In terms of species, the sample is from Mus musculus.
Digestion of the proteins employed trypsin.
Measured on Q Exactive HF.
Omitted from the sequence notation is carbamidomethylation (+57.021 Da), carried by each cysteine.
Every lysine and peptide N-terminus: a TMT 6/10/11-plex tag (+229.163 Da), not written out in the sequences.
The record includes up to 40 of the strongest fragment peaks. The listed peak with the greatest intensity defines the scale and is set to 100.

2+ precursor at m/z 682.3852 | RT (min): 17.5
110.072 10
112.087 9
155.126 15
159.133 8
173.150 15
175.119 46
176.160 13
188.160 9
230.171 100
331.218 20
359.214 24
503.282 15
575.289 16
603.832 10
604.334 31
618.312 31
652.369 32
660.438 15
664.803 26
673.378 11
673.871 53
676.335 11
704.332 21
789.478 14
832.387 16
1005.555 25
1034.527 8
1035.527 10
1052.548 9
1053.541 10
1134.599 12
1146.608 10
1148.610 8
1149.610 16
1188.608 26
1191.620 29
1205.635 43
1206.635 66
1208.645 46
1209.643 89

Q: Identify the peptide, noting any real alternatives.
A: ESEEQKR
Confidence: very strong

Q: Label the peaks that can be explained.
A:
175.119 y1+
660.438 y3+
789.478 y4+
1005.555 y6+
503.282 y6++
359.214 b1+
575.289 b3+
704.332 b4+
832.387 b5+
331.218 a1+
676.335 a4+
673.378 precursor-H2O++
673.871 precursor-NH3++
112.087 immonium R-NH3
230.171 tag ion

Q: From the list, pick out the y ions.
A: y1, y3, y4 and y6.

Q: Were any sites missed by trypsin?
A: The chain stayed uncut after K6, which makes 1.